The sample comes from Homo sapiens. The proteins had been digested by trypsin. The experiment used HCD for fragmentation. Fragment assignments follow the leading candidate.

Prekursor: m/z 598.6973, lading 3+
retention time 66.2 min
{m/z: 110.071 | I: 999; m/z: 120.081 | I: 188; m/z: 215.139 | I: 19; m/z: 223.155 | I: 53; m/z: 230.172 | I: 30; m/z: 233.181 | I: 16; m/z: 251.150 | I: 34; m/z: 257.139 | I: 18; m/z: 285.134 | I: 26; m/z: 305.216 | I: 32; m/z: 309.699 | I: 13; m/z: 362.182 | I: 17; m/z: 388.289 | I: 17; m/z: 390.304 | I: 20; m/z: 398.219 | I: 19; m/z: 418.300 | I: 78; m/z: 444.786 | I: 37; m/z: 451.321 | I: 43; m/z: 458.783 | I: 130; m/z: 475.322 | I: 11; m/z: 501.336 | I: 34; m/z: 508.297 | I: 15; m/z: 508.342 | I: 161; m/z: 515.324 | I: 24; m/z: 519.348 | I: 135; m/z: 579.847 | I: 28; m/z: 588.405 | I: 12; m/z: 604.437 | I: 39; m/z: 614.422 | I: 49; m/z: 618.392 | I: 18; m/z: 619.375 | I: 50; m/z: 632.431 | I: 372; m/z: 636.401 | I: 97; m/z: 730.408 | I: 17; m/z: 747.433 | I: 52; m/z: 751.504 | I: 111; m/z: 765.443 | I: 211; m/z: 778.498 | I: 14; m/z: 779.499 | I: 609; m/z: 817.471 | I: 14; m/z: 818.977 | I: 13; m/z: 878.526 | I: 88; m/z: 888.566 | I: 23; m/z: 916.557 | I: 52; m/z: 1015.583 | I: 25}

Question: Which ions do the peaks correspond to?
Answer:
immonium H: 110.071
immonium F: 120.081
internal TL: 215.139
internal HI-CO: 223.155
internal HI: 251.150
internal FH-CO: 257.139
internal FH: 285.134
whole tag: 305.216
a1: 390.304
internal LFH: 398.219
b1: 418.300
y1: 451.321
b5^2+: 458.783
b2-H2O: 501.336
y6^2+: 508.297
y2: 508.342
b6^2+: 515.324
b2: 519.348
b7^2+: 579.847
a3: 604.437
b3-H2O: 614.422
y3-H2O: 618.392
y3-NH3: 619.375
b3: 632.431
y3: 636.401
y4-H2O: 747.433
a4: 751.504
y4: 765.443
b4: 779.499
y5: 878.526
a5: 888.566
b5: 916.557
y6: 1015.583

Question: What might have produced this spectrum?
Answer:
* (+304.21)-LTLFHIEQGK(+304.21)	high

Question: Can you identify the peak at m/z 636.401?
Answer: Assignment for m/z 636.401: y3, i.e. the last 3 residues (QGK), charge 1+.

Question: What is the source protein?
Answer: Isoaspartyl peptidase/L-asparaginase (ASRGL1, Q7L266), residues 233 to 242.

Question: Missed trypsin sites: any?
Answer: Count: 0.

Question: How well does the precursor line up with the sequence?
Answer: From the calculated m/z, 598.6972, an error of +0.2 ppm follows.